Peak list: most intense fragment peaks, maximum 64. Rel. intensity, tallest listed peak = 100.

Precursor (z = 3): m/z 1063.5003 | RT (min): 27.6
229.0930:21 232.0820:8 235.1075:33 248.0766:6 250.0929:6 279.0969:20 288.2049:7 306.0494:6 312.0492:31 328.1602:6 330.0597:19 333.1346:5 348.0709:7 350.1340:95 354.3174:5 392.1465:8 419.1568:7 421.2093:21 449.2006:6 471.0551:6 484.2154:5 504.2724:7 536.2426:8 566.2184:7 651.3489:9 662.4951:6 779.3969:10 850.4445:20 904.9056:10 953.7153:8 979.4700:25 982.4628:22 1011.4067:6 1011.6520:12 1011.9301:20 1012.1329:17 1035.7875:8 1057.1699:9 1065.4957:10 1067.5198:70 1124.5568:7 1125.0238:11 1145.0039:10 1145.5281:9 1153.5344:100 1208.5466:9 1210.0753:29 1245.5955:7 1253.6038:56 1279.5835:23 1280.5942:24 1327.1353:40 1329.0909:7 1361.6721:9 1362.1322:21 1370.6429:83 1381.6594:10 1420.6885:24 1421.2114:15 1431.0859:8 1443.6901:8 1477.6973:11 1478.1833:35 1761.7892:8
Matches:
1. AYDVSFSLGDGLRPGSTADANDEAQFSELR, probability 0.99
Formula: C136H206N38O51
Precursor error: +3.0 ppm
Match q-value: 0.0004
Stretches of unproven order: A1-Y2, G11-L12, P14-D19, N21-D22, S27-E28, L29-R30
Matched peaks: y2 (288.20), y4 (504.27), y5 (651.35), y6 (779.40), y7 (850.44), y8 (979.47), y10 (1208.55), y11 (1279.58), y18++ (982.46), y20++ (1067.52), y21++ (1125.02), y22++ (1153.53), y23++ (1210.08), y24++ (1253.60), y25++ (1327.14), y26++ (1370.64), y28++ (1477.70), b2 (235.11), b3 (350.13), b4 (449.20), b5 (536.24), b13 (1381.66), y22-NH3++ (1145.00), y26-NH3++ (1362.13), a4 (421.21), YD internal (279.10), y11 13C (1280.59)

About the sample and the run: This one is from Caulobacter vibrioides NA1000. Sample details: strain: NA1000; material: cells; genotype: wild type; time: exponential phase; medium: PYE; extract: SCX fraction, IMAC phosphopeptide enrichment. The protein sample was treated with trypsin for digestion. Precursors were fragmented using HCD; instrument: Q Exactive.